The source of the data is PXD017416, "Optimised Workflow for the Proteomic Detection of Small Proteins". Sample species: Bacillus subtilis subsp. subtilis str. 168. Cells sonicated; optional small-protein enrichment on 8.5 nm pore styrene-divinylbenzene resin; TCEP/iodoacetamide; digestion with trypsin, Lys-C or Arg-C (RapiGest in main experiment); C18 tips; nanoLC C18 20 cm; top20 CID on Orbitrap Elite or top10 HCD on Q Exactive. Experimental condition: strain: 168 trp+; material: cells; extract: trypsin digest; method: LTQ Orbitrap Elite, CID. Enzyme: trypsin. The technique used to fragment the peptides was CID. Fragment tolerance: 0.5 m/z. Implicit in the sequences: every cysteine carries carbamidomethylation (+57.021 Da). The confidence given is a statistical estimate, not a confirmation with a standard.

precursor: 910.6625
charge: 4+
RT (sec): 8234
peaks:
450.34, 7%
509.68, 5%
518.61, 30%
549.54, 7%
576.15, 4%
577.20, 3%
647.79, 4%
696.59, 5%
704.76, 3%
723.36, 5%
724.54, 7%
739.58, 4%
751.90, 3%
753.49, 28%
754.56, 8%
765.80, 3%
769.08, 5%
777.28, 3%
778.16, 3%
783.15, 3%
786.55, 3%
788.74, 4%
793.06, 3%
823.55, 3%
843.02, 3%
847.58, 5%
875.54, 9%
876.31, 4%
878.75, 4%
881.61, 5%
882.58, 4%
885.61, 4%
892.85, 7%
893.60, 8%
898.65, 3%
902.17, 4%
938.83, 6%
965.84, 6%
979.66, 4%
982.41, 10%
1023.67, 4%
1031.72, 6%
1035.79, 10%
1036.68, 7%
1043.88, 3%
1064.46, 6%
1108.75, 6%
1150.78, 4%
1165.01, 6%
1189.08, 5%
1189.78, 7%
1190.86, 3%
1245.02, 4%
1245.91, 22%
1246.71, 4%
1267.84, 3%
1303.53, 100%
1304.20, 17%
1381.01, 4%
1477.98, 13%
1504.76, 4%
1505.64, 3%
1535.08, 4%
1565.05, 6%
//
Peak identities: 450.34 (y3) | 518.61 (y9(2+)) | 549.54 (y4) | 696.59 (y5) | 723.36 (b6) | 753.49 (y6) | 754.56 (y6 isotope) | 881.61 (y7) | 982.41 (b25(3+)) | 1035.79 (y9) | 1036.68 (y9 isotope) | 1150.78 (y10) | 1189.08 (b19(2+)) | 1245.91 (b20(2+)) | 1303.53 (b21(2+))
Sequence: HDQDNLPEESFLEETYYHELDPGQGFVFQR (prob. 0.90)
Mods: none | Formula: C163H227N41O55 | Calculated monoisotopic mass: 3638.6226 Da | Mass error: -0.5 ppm | Share of listed intensity explained: 52% | Bond coverage: 9 of 29 | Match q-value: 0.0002 | Protein: 5-deoxy-glucuronate isomerase (iolB, P42413) | Measured neutral mass: 3638.621 Da